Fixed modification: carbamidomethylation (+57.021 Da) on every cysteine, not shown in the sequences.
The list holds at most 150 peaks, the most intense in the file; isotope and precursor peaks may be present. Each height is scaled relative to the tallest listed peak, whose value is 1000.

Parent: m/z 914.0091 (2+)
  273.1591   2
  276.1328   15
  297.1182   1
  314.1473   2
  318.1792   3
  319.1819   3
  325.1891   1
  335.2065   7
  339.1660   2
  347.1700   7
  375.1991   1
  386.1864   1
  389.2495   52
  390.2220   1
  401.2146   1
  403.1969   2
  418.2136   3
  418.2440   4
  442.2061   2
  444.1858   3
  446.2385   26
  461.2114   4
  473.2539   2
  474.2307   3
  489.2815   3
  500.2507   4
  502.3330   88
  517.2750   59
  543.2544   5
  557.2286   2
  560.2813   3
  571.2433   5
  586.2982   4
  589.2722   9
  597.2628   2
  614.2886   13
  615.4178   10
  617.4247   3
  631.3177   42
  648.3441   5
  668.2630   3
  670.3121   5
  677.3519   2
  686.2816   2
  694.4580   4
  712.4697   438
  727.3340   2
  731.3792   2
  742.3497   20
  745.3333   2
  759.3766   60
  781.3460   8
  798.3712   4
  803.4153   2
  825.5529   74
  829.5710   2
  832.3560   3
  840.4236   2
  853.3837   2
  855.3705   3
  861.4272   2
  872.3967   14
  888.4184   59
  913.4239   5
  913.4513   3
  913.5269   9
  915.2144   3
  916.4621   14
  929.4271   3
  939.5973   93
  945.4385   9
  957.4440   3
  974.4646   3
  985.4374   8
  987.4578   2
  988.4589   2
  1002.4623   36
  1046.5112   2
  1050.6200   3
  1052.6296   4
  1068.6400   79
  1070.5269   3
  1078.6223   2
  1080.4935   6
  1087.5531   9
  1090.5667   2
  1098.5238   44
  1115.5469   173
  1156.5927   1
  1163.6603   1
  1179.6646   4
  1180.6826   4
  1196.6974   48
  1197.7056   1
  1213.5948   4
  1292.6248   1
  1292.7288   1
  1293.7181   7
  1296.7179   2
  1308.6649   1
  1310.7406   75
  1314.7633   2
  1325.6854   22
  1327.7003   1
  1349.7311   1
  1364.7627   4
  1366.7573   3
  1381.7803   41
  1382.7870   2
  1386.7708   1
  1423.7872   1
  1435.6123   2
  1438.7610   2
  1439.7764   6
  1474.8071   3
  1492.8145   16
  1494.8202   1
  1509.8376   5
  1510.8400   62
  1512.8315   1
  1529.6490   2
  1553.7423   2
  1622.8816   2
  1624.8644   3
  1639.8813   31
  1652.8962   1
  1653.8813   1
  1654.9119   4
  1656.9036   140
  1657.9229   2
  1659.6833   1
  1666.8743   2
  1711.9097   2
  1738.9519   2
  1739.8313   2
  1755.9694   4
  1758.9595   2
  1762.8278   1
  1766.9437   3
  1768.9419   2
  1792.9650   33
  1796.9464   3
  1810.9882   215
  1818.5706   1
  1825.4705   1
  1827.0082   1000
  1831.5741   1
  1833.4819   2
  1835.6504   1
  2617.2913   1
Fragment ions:
| m/z | ion |
|---|---|
| 389.2495 | y2 |
| 502.3330 | y3 |
| 615.4178 | y4 |
| 712.4697 | y5 |
| 825.5529 | y6 |
| 939.5973 | y7 |
| 1068.6400 | y8 |
| 1196.6974 | y9 |
| 1310.7406 | y10 |
| 1381.7803 | y11 |
| 1509.8376 | y12 |
| 1656.9036 | y13 |
| 1755.9694 | y14 |
| 318.1792 | b3 |
| 446.2385 | b4 |
| 517.2750 | b5 |
| 631.3177 | b6 |
| 759.3766 | b7 |
| 888.4184 | b8 |
| 1002.4623 | b9 |
| 1115.5469 | b10 |
| 1325.6854 | b12 |
| 1438.7610 | b13 |
| 1652.8962 | b14 |
| 1050.6200 | y8-18 |
| 1179.6646 | y9-17 |
| 1292.7288 | y10-18 |
| 1293.7181 | y10-17 |
| 1492.8145 | y12-17 |
| 1639.8813 | y13-17 |
| 1738.9519 | y14-17 |
| 500.2507 | b5-17 |
| 614.2886 | b6-17 |
| 742.3497 | b7-17 |
| 985.4374 | b9-17 |
| 1098.5238 | b10-17 |
| 1308.6649 | b12-17 |
| 418.2440 | a4 |
| 489.2815 | a5 |
| 731.3792 | a7 |
| 974.4646 | a9 |
| 1087.5531 | a10 |
| 1827.0082 | prec |
| 276.1328 | int. FQ |
| 314.1473 | int. QAN |
| 325.1891 | int. NLP |
| 347.1700 | int. FQA |
| 375.1991 | int. VFQ |
| 442.2061 | int. QANQ |
| 461.2114 | int. FQAN |
| 1197.7056 | y9+i |
| 1382.7870 | y11+i |
Peptide candidates:
- AVFQANQENLPILK[hydroxyisobutyryl]R, 90%
Modified residues: hydroxyisobutyrylation on K14
Chemical formula: C82H135N23O24
Error: -0.8 ppm
Explained intensity: 83%
Bonds covered: 14 of 14
Taxon: Mus musculus
Measured neutral mass: 1826.004 Da

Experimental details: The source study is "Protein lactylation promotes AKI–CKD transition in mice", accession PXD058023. The specimen is from Mus musculus. Conditions of this sample: material: kidney. The peptides result from digestion with trypsin. Run on timsTOF Pro. Where isotope peaks gave a fragment's charge, it was converted to its singly charged m/z.